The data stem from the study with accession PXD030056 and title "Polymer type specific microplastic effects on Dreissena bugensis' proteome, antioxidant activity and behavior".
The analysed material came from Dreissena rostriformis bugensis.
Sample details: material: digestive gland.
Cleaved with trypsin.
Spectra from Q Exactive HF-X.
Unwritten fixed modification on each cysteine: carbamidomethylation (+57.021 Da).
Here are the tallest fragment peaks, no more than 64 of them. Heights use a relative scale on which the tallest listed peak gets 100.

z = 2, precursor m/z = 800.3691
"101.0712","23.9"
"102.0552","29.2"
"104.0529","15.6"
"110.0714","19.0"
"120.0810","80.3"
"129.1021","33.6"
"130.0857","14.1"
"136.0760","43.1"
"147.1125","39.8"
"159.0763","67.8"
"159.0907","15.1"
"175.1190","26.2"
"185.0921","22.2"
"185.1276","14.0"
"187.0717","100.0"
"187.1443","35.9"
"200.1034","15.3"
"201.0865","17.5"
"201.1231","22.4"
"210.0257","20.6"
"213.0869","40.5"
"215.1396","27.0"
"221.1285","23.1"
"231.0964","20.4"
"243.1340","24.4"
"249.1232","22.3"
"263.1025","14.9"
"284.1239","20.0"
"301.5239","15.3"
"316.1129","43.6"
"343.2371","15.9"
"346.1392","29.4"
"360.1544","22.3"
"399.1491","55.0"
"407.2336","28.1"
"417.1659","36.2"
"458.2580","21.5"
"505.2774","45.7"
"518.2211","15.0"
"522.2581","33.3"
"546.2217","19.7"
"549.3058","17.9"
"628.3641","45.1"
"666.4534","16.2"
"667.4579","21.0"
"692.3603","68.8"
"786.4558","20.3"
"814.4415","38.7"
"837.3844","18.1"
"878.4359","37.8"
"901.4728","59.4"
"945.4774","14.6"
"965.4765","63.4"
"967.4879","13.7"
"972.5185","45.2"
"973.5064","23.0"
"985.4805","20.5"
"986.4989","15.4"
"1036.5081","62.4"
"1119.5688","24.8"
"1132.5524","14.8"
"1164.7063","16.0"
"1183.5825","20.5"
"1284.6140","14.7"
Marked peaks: none
Ranking: none found
Measured neutral mass: 1598.724 Da